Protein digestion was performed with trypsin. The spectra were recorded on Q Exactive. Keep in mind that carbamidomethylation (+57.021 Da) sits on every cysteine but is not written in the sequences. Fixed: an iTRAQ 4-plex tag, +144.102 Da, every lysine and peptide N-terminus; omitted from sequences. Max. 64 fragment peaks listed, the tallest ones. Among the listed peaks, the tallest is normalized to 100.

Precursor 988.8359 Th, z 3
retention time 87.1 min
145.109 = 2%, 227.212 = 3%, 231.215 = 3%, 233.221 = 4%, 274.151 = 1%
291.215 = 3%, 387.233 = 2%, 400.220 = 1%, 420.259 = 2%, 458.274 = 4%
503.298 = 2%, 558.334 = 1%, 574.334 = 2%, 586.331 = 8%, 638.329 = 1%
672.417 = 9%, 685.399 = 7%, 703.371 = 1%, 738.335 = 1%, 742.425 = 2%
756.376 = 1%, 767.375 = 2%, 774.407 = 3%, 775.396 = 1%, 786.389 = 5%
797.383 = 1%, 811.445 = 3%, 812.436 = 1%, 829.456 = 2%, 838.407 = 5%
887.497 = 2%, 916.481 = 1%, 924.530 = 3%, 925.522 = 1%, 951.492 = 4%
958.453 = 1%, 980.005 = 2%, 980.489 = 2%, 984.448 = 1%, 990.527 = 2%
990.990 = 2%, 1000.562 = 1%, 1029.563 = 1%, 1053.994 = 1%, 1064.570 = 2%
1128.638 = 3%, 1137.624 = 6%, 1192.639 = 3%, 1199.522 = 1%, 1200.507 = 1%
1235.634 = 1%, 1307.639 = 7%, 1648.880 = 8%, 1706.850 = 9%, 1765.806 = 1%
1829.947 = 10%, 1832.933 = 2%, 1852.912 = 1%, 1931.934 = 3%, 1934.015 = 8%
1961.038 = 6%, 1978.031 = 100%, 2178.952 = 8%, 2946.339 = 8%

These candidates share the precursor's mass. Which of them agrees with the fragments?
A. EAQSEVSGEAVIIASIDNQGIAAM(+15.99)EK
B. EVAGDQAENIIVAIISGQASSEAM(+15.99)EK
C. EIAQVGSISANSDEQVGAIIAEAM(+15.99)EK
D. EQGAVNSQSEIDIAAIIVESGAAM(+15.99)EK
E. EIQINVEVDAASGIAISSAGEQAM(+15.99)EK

The answer is C. Per candidate, the matched b and y ions number 4 for A, 5 for B, 16 for C, 5 for D and 6 for E.

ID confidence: near certain
Fragment ions: 145.11 [intact tag] | 274.15 [b1+] | 291.22 [y1+] | 387.23 [b2+] | 420.26 [y2+] | 458.27 [b3+] | 503.30 [y3-CH4SO+] | 558.33 [a4+] | 574.33 [y4-CH4SO+] | 586.33 [b4+] | 638.33 [y4+] | 685.40 [b5+] | 703.37 [y5-CH4SO+] | 742.43 [b6+] | 767.38 [y5+] | 774.41 [y6-CH4SO+] | 811.45 [b7-H2O+] | 812.44 [b7-NH3+] | 829.46 [b7+] | 838.41 [y6+] | 887.50 [y7-CH4SO+] | 924.53 [b8-H2O+] | 925.52 [b8-NH3+] | 951.49 [y7+] | 1029.56 [b9+] | 1064.57 [y8+] | 1128.64 [y10-CH4SO+] | 1192.64 [y10+]